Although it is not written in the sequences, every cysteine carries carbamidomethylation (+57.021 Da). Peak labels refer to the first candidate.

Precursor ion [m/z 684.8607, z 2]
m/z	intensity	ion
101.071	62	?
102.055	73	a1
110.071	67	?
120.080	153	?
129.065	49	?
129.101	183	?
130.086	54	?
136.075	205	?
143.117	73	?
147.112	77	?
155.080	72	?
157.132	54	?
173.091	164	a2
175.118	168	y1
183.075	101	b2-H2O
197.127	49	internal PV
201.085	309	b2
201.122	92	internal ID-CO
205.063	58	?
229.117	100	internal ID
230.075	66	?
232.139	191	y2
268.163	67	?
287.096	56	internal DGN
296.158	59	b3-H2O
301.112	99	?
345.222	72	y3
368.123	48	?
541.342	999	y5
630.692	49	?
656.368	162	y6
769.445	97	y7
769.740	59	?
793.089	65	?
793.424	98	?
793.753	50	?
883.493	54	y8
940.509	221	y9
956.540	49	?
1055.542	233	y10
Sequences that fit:
* EAIDGNLDPVIGR (confidence 99%)
Modified residues: none
Formula: C58H97N17O21
Monoisotopic mass: 1367.7045 Da
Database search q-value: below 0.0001
Protein match: ATP-dependent clp protease ATP-binding subunit (clpC, A0A6B9XNB8)
Taxon: Phaeodactylum tricornutum
Residues the ladder does not order: E1-A2, P9-V10

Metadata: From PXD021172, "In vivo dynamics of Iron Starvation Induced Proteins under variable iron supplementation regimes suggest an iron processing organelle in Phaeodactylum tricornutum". Sample species: Phaeodactylum tricornutum. Experimental condition: material: cells. Digested with trypsin. Mass spectrometer used: Q Exactive Plus.